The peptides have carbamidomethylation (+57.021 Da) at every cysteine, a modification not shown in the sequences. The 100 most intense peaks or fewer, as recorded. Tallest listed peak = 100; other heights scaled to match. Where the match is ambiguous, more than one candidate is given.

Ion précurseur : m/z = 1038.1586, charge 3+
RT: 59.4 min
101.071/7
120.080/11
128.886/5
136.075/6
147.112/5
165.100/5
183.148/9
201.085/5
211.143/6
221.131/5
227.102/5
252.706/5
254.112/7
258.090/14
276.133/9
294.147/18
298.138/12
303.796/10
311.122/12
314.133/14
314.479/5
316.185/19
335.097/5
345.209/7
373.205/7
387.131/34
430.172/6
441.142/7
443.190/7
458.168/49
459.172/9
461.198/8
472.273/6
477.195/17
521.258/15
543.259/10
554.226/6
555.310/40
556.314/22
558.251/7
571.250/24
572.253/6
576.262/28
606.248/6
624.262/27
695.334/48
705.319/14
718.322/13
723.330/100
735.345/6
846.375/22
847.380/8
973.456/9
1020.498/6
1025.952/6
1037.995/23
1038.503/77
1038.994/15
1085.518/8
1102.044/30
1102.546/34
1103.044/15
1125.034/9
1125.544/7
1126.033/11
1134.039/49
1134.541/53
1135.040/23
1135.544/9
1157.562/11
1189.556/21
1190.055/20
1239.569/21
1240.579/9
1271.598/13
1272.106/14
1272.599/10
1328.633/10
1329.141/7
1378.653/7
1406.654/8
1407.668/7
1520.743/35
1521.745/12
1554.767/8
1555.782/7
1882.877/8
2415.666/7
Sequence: CPEALFQPSSLGLESSGIHETTYNSIM(ox)K
Match confidence: strong, 90%
Lower-ranked matches: none close
Modified residues: oxidation on M27
Molecular formula: C134H210N34O47S2
Precursor mass error: +0.3 ppm
Intensity explained: 55%
Bonds covered: 12 of 27
Protein: Actin, cytoplasmic 1-like (LOC116295044, A0A6P8I139)
Precursor neutral mass: 3111.454 Da
Peaks accounted for: 147.11 [y1]; 294.15 [y2]; 973.46 [y8]; 1239.57 [y10]; 1882.88 [y17]; 1085.52 [y20++]; 1134.04 [y21++]; 1271.60 [y23++]; 258.09 [b2]; 387.13 [b3]; 458.17 [b4]; 571.25 [b5]; 718.32 [b6]; 846.38 [b7]; 1038.50 [y9-CH4SO]; 1102.04 [y21-CH4SO++]; 1125.03 [y21-H2O++]; 1189.56 [y22-NH3++]; 430.17 [a4]; 543.26 [a5]; 298.14 [PEA internal]; 555.31 [PSSLGL internal]; 101.07 [imm Q]; 120.08 [imm F]; 136.08 [imm Y]; 459.17 [b4 isotope]; 556.31 [PSSLGL internal isotope]; 572.25 [b5 isotope]; 847.38 [b7 isotope]; 1102.55 [y21-CH4SO++ isotope]; 1103.04 [y21-CH4SO++ 2nd isotope]; 1125.54 [y21-H2O++ isotope]; 1134.54 [y21++ isotope]; 1135.04 [y21++ 2nd isotope]; 1135.54 [y21++ 3rd isotope]; 1190.06 [y22-NH3++ isotope]; 1240.58 [y10 isotope]; 1272.11 [y23++ isotope]; 1272.60 [y23++ 2nd isotope]

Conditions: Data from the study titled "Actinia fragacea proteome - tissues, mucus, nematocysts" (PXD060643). The sample material stems from Actinia fragacea. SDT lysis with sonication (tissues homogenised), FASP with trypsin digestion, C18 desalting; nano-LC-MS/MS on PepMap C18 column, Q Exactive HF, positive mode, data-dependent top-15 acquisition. The sample: extract: SDT buffer protein extract, trypsin digest. Proteolytic enzyme: trypsin. The peptides were measured on Q Exactive HF.